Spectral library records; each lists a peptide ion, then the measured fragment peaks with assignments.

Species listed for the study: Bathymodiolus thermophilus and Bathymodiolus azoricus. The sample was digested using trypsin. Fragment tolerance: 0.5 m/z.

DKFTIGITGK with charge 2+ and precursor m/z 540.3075
531.1(999) = p-H2O++|836.5(937) = y8|531.9(913)|483.0(626) = y9++|689.5(543) = y7|522.4(419)|837.6(365) = y8 isotope|623.6(362)|475.3(291) = y5 or b4-NH3|523.3(286)
708.7(274)|672.8(270)|588.4(218) = y6|226.1(207) = b2-H2O|690.5(205) = y7 isotope|645.4(202) = b6-NH3|906.5(198)|244.2(191) = b2|474.0(189)|528.0(189)
673.5(177)|391.3(164) = b3|819.6(164)|694.4(148)|567.2(146)|387.5(142)|518.5(138)|509.6(133)|392.5(129)|466.5(122)
305.3(119) = y3|417.8(115)|706.4(114)|516.3(114)|605.5(114)|517.5(112)|373.3(107) = b3-H2O|807.5(105)|671.4(105) = y7-H2O|775.5(104) = b7
521.3(102)|624.5(102)|528.9(102)|175.2(95)|488.1(91)|452.6(86)|709.6(86)|209.2(85)|820.5(83)|904.6(80)
878.5(77)|519.5(76)|688.5(76)|508.4(75)|327.2(71)|627.7(71)|436.5(71)|418.5(70) = y4|457.1(68)|492.4(68) = b4
513.2(68)|469.5(67)|507.1(65)|907.6(65)
Confidence: firm, 99%

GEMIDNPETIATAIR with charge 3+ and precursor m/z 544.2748
532.5(999)|714.1(835)|652.5(671)|592.0(593) = y11-H2O++|476.4(551)|531.3(441) = y5|648.6(432)|534.6(319)|431.2(305) = b4|536.4(300)
417.0(298)|723.5(296)|535.5(294)|663.6(272)|460.3(269) = y4|436.4(260)|586.4(256) = b11++|715.0(254)|365.4(243)|526.4(241)
527.4(236)|722.9(214) = y13++|653.5(194)|601.0(177) = y11++|724.4(177)|636.9(171) = b12++|413.4(161)|337.3(160)|832.5(157)|318.2(155) = b3
385.4(143)|703.4(143)|359.3(136) = y3|272.3(130)|533.6(127)|326.9(124)|480.5(122)|288.4(120)|486.3(120) = y9++|745.6(119) = y7
187.1(113) = b2|494.4(113) = b9++|528.3(108)|970.5(107)|458.2(106)|487.4(101)|477.4(97)|657.7(94) = y12++|861.5(91)|521.6(90)
403.3(87)|593.0(87)|644.6(85) = y6|887.5(85)|373.5(82) = y7++|181.1(81)|816.7(81)|833.6(79)|702.7(78)|729.6(78)
660.3(76) = b6|987.5(76) = b9|840.6(75)|969.5(72) = b9-H2O
Confidence: firm, 99%

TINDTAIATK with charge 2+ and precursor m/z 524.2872
514.9(999) = p-H2O++|833.5(439) = y8|506.4(396)|515.9(317)|505.5(147)|834.5(140) = y8 isotope|187.2(107) = a2|507.3(101)|464.5(99)|666.1(87)
496.3(84)|513.1(72)|215.2(71) = b2|719.5(68) = y7|489.4(67)|488.3(65)|718.5(62)|430.5(61)|272.3(59)|511.9(59)
338.3(58)|175.1(57)|492.0(54)|480.4(54)|498.1(51)|821.5(50)|510.7(50)|444.5(48)|502.2(48)|326.3(47)
504.1(46)|432.4(43) = y4|376.4(42)|479.6(39)|319.3(39) = y3|776.5(39)|493.0(37)|509.3(36)|490.3(36)|508.3(33)
375.1(32)|831.6(31)|431.4(31)|477.5(30)|491.1(30)|478.6(30)|636.5(30)|713.3(30)|503.2(29)|722.5(28)
720.6(28) = y7 isotope|604.4(28) = y6|423.5(28)|455.5(28)|473.6(28)|800.5(28) = b8|467.2(27)|288.3(27)|260.3(26)|462.5(26)
510.0(26)|329.4(26) = b3|501.6(26)|500.3(26)
Confidence: firm, 99%